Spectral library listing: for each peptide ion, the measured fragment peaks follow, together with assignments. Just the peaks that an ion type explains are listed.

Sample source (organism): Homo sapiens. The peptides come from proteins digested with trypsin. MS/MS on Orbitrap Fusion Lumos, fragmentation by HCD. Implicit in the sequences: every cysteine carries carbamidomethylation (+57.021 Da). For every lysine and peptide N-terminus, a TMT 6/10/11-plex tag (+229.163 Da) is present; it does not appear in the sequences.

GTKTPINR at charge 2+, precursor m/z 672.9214
158.092 26 y1-NH3
175.118 288 y1
230.170 265 tag ion
272.135 54 y2-NH3
287.192 24 b1
289.162 24 y2
423.777 77 b4++
482.277 29 y4-NH3
499.298 120 y4
528.846 110 b6++
585.863 168 b7++
600.347 50 y5
663.917 204 parent-H2O++
664.409 999 parent-NH3++
717.501 28 a3
745.498 59 b3
818.555 27 a4
846.546 81 b4
957.600 22 y6
1056.680 40 b6
1058.652 27 y7
Match confidence: 99%

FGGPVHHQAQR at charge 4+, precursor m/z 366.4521
110.071 999 immonium H
112.087 39 immonium R-NH3
120.081 123 immonium F
155.081 52 internal GP
158.093 54 y1-NH3
175.120 302 y1
209.140 71 internal VH-CO
230.170 795 tag ion
237.135 175 internal VH
247.130 40 internal HH-CO
266.125 101 internal HQ
275.126 142 internal HH
286.151 101 y2-NH3
303.178 63 y2
320.170 221 y5++
334.188 43 internal PVH
349.244 194 a1
374.215 202 y3
377.239 499 b1
388.701 211 y6++
406.266 73 a2
434.260 580 b2
463.287 219 a3
484.262 71 y4-H2O
485.249 127 y4-NH3
491.282 757 b3
502.274 397 y4
622.304 69 y5-NH3
639.331 602 y5
659.407 83 a5
687.401 67 b5
776.390 82 y6
Match confidence: 99%

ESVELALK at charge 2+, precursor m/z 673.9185
230.170 999 tag ion
331.218 220 a1
359.213 401 b1
376.276 596 y1
418.254 79 a2
446.244 262 b2
489.361 344 y2
517.320 140 a3
545.315 218 b3
560.398 397 y3
664.915 219 parent-H2O++
784.515 70 y5-H2O
787.441 483 b5
802.522 290 y5
858.478 621 b6
971.560 299 b7
988.623 454 y7
Match confidence: 99%

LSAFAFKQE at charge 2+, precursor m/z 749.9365
120.081 89 immonium F
230.170 999 tag ion
259.094 30 y2-NH3
306.145 29 internal SAF
315.260 247 a1
343.255 343 b1
430.286 218 b2
473.329 116 a3
501.324 216 b3
612.382 198 b7++
620.397 67 a4
633.375 253 y3
648.393 307 b4
676.413 175 b8++
719.427 330 b5
740.931 67 parent-H2O++
780.444 244 y4
851.482 230 y5
866.497 219 b6
998.543 224 y6
1069.599 169 y7
1156.615 338 y8
Match confidence: 99%